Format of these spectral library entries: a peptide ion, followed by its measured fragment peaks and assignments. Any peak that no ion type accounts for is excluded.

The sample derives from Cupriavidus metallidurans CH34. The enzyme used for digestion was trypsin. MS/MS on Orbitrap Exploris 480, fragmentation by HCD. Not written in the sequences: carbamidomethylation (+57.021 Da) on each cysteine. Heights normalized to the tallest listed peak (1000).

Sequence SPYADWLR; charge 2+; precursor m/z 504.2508
```
(136.076 | 1000) "immonium Y"
(823.410 | 907) "y6"
(660.346 | 744) "y5"
(157.097 | 625) "a2"
(175.119 | 469) "y1"
(474.281 | 377) "y3"
(185.092 | 365) "b2"
(589.310 | 261) "y4"
(159.092 | 117) "immonium W"
```
Estimated probability: 99%